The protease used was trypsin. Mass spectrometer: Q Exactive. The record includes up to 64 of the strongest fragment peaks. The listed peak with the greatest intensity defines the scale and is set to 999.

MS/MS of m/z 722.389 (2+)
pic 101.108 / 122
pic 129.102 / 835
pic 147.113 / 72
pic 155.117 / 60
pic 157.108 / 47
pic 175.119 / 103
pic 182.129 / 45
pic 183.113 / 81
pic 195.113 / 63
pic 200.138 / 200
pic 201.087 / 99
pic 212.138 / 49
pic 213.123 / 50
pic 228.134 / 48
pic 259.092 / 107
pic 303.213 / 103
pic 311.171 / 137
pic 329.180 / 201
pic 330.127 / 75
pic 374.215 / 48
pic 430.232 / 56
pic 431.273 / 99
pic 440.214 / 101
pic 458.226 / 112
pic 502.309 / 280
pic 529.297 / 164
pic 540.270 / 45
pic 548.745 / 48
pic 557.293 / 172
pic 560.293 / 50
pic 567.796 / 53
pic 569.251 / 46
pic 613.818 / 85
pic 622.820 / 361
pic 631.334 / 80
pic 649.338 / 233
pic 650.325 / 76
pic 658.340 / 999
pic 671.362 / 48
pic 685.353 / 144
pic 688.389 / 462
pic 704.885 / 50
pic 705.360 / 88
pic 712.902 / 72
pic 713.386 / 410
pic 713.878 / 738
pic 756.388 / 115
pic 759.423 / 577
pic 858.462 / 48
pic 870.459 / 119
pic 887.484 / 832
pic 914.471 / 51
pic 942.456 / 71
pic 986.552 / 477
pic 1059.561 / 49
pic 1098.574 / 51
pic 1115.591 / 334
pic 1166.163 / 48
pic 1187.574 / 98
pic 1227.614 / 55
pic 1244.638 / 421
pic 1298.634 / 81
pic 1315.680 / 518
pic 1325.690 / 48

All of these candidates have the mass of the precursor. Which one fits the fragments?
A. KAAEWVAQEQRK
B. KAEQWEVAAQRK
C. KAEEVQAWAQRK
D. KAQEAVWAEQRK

Pick C, KAEEVQAWAQRK. How many b and y ions match? 10 for A, 13 for B, 21 for C and 9 for D.

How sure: 99%
Peak annotations:
658.340,y11(2+)
129.102,y1-H2O
887.484,y7
713.878,parent-NH3(2+)
759.423,y6
1315.680,y11
986.552,y8
688.389,y5
1244.638,y10
713.386,parent-H2O(2+)
622.820,y10(2+)
1115.591,y9
502.309,y4
649.338,b11(2+)
329.180,b3
200.138,b2
557.293,b5
529.297,a5
685.353,b6
311.171,b3-H2O
101.108,a1
870.459,y7-NH3
756.388,b7
458.226,b4
259.092,internal EE
303.213,y2
440.214,b4-H2O
431.273,y3
201.087,internal AE
613.818,y10-H2O(2+)
1298.634,y11-NH3
183.113,b2-NH3
330.127,internal AEE
147.113,y1
942.456,b8
430.232,a4
1227.614,y10-NH3
914.471,a8
1098.574,y9-NH3
671.362,y5-NH3
228.134,internal VQ
540.270,b5-NH3
182.129,b2-H2O